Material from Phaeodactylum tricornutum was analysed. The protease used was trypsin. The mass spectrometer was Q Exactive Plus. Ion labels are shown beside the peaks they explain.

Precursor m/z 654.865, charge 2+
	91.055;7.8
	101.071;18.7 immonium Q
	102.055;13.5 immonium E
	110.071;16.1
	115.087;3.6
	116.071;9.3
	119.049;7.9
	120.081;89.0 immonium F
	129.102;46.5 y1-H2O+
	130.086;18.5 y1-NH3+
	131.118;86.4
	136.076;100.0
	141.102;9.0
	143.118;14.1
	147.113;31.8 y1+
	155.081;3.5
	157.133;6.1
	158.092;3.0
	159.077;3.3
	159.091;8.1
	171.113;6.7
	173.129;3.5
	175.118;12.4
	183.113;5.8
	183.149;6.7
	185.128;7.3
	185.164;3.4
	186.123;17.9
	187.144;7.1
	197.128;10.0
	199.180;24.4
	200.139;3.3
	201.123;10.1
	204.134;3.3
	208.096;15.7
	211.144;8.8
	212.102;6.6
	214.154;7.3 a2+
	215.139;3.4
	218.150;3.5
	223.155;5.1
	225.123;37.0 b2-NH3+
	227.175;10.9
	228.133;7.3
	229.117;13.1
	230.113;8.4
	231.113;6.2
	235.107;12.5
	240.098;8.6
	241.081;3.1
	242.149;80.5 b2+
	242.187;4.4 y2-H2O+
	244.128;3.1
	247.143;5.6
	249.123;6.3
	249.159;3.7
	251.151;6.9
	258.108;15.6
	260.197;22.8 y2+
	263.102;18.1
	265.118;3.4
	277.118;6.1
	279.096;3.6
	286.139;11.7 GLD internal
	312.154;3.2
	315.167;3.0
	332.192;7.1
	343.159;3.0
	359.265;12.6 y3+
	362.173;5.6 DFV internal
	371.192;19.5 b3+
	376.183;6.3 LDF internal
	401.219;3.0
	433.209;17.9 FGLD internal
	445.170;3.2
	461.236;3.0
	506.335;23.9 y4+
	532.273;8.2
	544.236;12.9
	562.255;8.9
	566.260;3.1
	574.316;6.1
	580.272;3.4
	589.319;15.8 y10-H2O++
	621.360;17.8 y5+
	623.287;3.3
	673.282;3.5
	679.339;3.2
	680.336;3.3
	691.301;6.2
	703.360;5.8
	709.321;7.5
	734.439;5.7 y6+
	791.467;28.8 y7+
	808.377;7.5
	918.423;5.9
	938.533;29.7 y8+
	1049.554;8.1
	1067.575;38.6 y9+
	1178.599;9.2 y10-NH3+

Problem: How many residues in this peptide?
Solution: Length: 11 residues.

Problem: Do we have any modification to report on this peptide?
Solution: No, nothing to report.

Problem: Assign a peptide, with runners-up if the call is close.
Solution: LQEFGLDFVLK - 0.99

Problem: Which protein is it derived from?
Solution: Uncharacterized protein (PHATRDRAFT_48895, B7G8S0), residues 484 to 494.

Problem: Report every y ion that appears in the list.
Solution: y1, y2, y3, y4, y5, y6, y7, y8 and y9.

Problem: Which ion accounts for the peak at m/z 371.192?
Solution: Peak at m/z 371.192, assigned b3+: the first 3 residues (LQE), charge 1+.